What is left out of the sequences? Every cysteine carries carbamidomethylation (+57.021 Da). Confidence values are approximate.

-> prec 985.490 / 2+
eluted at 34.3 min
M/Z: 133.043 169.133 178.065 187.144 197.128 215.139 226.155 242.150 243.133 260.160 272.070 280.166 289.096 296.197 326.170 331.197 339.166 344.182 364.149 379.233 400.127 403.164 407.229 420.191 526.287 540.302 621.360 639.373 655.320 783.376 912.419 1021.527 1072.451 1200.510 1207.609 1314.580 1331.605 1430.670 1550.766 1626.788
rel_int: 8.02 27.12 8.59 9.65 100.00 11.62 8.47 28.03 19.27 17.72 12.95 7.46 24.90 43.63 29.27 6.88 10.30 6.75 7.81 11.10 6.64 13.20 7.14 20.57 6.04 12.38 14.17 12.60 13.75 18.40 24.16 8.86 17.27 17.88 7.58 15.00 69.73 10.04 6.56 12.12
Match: LTEPVVPKDWQQECQL (90%)
Modifications: only the fixed ones | Molecular formula: C87H136N22O28S | Calculated mass: 1968.9615 Da | Backbone bonds with an ion: 6 of 15 | Protein match: Lysosomal acid phosphatase (ACP2, P11117) | Residues: 357-372 | Precursor neutral mass: 1968.965 Da | Residues whose order the peaks leave open: L1-T2, P4-V5, P7-E13, Q15-L16
Annotation:
ion	m/z
y2+	260.160
y3+	420.191
y10+	1331.605
y11+	1430.670
y13+	1626.788
b2+	215.139
b3+	344.182
b5+	540.302
b6+	639.373
y2-H2O+	242.150
y2-NH3+	243.133
y3-NH3+	403.164
y10-NH3+	1314.580
b2-H2O+	197.128
b3-H2O+	326.170
b6-H2O+	621.360
a2+	187.144
internal PK	226.155
internal CQ	289.096
internal PVV	296.197
internal PKDWQ	655.320
internal PKDWQQ	783.376
imm. C(cam)	133.043

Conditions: Species: Homo sapiens. Conditions of this sample: material: urine; clinical group: healthy; extract: protein fraction (ultrafiltration retentate, digested); fraction: fraction 3-5; method: LC-MS/MS, Q Exactive. MS/MS fragmentation: HCD.